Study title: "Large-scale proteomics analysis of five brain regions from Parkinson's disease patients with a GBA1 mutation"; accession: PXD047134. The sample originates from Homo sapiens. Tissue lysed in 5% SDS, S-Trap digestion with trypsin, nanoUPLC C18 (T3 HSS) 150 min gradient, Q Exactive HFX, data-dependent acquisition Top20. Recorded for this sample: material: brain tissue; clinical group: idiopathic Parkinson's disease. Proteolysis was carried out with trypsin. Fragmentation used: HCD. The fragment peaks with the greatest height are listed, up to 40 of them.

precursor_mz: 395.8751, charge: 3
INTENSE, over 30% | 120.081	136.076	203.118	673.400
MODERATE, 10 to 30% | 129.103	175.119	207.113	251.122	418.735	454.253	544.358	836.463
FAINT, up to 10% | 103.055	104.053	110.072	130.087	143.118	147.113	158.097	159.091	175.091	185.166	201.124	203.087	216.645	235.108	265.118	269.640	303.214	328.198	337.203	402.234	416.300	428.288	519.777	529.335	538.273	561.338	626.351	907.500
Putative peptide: FMAYEQIKR
Confidence: 0.99
Mods: none
Elemental formula: C54H84N14O14S
Mass error: +1.9 ppm
Share of listed intensity explained: 70%
Backbone bonds with an ion: 8 of 8
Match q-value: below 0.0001
Order not shown by the fragments: none
Explained peaks:
- 175.119: y1
- 303.214: y2
- 416.300: y3
- 544.358: y4
- 673.400: y5
- 337.203: y5++
- 836.463: y6
- 418.735: y6++
- 907.500: y7
- 454.253: y7++
- 519.777: y8++
- 328.198: y5-H2O++
- 251.122: a2
- 175.091: internal-MA-CO
- 203.087: internal-MA
- 207.113: internal-AY-CO
- 235.108: internal-AY
- 104.053: imm(M)
- 120.081: imm(F)
- 136.076: imm(Y)